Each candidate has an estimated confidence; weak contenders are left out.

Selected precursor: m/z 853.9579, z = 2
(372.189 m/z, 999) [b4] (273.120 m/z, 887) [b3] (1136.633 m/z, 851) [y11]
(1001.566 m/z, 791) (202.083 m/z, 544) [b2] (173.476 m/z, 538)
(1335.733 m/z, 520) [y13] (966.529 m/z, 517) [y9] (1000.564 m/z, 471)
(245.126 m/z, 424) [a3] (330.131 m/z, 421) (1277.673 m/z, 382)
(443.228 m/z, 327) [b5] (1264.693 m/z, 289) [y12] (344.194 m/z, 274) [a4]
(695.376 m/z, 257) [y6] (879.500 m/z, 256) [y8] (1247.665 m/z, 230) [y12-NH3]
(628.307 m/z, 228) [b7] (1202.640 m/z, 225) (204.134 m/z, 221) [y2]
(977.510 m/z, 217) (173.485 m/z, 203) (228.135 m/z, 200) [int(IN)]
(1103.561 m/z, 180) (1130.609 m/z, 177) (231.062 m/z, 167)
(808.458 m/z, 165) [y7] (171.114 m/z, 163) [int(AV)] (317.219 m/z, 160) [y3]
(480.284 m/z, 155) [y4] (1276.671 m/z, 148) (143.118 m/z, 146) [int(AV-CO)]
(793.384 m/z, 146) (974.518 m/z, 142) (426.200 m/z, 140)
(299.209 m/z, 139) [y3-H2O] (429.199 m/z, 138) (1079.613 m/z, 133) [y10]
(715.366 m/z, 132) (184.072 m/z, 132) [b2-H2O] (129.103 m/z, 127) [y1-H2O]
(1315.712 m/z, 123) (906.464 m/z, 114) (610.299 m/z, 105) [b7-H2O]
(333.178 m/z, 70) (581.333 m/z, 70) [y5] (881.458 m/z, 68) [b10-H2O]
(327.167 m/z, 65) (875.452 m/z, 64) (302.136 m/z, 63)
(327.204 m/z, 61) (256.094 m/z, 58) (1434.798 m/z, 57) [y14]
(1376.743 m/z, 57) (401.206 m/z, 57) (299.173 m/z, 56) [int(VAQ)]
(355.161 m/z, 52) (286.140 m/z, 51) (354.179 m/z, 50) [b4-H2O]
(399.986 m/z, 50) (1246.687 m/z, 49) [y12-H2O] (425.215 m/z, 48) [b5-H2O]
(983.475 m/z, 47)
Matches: {"[Carbamidomethyl]-SGAVAQGLSAINTYLGK": "50%"}

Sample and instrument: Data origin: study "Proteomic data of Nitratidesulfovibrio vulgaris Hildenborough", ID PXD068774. Biological source: Nitratidesulfovibrio vulgaris str. Hildenborough. Sample details: strain: Hildenborough DSM 644; material: whole cell pellet; treatment: no sulfamethoxazole; dose: 0 µM; medium: hydrogen, acetate, sulfate; time: day 31, late stationary phase; extract: tryptic digest of crude extract. The proteins were cleaved with trypsin. Instrument used: Orbitrap Fusion. Fragmentation used: HCD.